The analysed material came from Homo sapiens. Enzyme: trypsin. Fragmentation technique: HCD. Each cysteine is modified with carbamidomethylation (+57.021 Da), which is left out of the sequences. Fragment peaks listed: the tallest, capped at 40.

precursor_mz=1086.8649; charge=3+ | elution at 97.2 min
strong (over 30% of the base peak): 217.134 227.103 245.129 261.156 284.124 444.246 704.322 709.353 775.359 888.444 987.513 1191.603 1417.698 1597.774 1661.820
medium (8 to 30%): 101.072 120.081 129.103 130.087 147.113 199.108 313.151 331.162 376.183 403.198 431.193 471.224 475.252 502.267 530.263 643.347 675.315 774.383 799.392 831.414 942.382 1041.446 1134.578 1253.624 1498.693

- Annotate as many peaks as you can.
  147.113 = y1; 261.156 = y2; 376.183 = y3; 475.252 = y4; 704.322 = y6; 775.359 = y7; 888.444 = y8; 987.513 = y9; 1134.578 = y10; 1191.603 = y11; 1417.698 = y13; 709.353 = y13++; 1661.820 = y15; 831.414 = y15++; 331.162 = b3; 444.246 = b4; 1253.624 = b11; 1498.693 = b13; 1597.774 = b14; 799.392 = b14++; 129.103 = y1-H2O; 130.087 = y1-NH3; 313.151 = b3-H2O; 199.108 = int PE-CO; 217.134 = int PF-CO; 227.103 = int PE; 245.129 = int PF; 284.124 = int PEG; 431.193 = int FPEG; 471.224 = int PFPE; 530.263 = int PEGFV; 643.347 = int PEGFVI; 675.315 = int PFPEGF; 101.072 = imm. Q; 120.081 = imm. F

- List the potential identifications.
    TTQLIEMLHADMNVPFPEGFVIANDVDNK, probability 0.99

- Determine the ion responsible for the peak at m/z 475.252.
  m/z: 475.252 | Ion: y4 | Description: the last 4 residues (VDNK), charge 1+

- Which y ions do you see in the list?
  y1, y2, y3, y4, y6, y7, y8, y9, y10, y11, y13 and y15.

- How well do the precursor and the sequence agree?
  The calculated value is m/z 1086.8652, and the resulting error is -0.3 ppm.

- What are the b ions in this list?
  b3, b4, b11, b13 and b14.